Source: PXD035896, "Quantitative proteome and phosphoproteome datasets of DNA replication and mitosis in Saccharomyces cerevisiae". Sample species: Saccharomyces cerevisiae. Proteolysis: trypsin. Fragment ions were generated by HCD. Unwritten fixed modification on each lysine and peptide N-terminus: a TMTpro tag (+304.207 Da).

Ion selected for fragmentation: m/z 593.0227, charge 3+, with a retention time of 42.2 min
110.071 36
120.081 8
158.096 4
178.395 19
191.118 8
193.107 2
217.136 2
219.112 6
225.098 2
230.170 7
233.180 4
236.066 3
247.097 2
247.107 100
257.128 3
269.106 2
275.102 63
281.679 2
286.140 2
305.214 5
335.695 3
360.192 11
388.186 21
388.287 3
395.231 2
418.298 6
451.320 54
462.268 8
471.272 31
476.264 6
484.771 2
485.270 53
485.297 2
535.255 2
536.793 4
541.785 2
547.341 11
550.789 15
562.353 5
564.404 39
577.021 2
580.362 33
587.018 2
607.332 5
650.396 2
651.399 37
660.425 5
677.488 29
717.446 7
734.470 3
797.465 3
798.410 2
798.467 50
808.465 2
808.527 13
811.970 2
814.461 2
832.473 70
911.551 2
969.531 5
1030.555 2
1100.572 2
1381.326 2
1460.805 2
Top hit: IELGDHMIIK
Confidence: almost certain, 99%
Formula: C68[13C]14H139N15[15N]4O21S | Calculated monoisotopic mass: 1776.0465 Da | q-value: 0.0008 | Source protein: Oxysterol-binding protein homolog 6 (OSH6, Q02201) | Protein positions: 234-243 | Protein's organism: Saccharomyces cerevisiae | Measured neutral mass: 1776.046 Da
Interpreted peaks: 110.071 Imm-H | 269.106 internal HM | 286.140 internal LGD | 305.214 tag ion | 418.298 b1 | 451.320 y1 | 476.264 b6-H2O^2 | 485.270 b6^2 | 541.785 b7-H2O^2 | 547.341 b2 | 550.789 b7^2 | 564.404 y2 | 587.018 parent-H2O^3 | 607.332 b8^2 | 660.425 b3 | 677.488 y3 | 717.446 b4 | 808.527 y4 | 814.461 b5-H2O | 832.473 b5 | 969.531 b6 | 1100.572 b7